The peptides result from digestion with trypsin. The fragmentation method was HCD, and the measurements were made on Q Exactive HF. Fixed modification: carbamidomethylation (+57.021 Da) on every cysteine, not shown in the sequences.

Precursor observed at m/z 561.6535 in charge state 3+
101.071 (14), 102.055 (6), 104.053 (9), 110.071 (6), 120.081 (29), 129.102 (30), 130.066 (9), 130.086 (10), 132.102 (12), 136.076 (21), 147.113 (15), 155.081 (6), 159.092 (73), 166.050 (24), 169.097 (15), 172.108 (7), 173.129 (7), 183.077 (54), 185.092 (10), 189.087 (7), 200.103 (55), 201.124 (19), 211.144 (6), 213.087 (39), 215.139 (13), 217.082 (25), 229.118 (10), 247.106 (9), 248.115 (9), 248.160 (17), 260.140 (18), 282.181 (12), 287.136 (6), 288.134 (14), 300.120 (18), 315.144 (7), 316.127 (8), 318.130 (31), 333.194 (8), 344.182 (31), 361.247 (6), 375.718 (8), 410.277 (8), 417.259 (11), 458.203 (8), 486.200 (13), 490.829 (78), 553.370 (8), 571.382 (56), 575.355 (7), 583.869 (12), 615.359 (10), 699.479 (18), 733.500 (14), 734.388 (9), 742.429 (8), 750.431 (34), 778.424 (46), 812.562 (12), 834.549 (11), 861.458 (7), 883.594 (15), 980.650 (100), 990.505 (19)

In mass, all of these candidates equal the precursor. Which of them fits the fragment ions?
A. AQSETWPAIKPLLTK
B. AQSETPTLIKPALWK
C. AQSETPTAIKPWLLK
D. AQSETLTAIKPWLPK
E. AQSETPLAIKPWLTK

Pick A, AQSETWPAIKPLLTK. Match counts for b and y ions: 13 for A, 6 for B, 5 for C, 5 for D and 7 for E.

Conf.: 0.99
Identified fragments: imm(Q) at 101.071, imm(E) at 102.055, y(1)-H2O at 129.102, y(1)-NH3 at 130.086, y(1) at 147.113, imm(W) at 159.092, internal PA at 169.097, a(2) at 172.108, b(2)-NH3 at 183.077, internal SE-CO at 189.087, b(2) at 200.103, internal PL at 211.144, internal LT at 215.139, internal SE at 217.082, y(2) at 248.160, internal TW-CO at 260.140, internal PAI at 282.181, b(3) at 287.136, internal TW at 288.134, internal SET-H2O at 300.120, internal SET at 318.130, y(3) at 361.247, internal PAIK at 410.277, y(9) 2+ at 490.829, y(5)-H2O at 553.370, y(5) at 571.382, y(10)-NH3 2+ at 575.355, y(10) 2+ at 583.869, y(6) at 699.479, y(13) 2+ at 742.429, y(7) at 812.562, y(8) at 883.594, y(9) at 980.650